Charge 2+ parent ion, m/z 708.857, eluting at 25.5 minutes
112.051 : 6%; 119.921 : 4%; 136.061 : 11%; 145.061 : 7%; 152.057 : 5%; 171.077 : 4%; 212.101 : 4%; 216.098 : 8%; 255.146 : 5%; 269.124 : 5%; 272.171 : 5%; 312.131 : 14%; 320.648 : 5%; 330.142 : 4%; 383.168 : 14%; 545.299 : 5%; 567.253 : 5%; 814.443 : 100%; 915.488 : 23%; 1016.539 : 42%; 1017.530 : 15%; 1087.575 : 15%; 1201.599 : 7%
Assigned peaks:
272.171	y(2) +PR
545.299	y(5) +TTA
814.443	y(8) +PTA
915.488	y(9) +T
1016.539	y(10) +T
1087.575	y(11) +A
145.061	b(2) +SG
216.098	b(3) +A
330.142	b(5) +GG
255.146	y(2)-NH3
312.131	b(5)-H2O
383.168	b(6)-H2O
Proposed peptide: SGAGGATTPTATTAPR - 0.99
Theoretical neutral mass: 1415.7005 Da | Source protein: SD05972p1 (Hel89B-RB, J9XXX0) | Stretches of unproven order: S1-G2, P9-A11, T12-A14, P15-R16

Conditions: This sample is of Drosophila melanogaster origin. Cleavage enzyme: trypsin. Acquired on Q Exactive with HCD.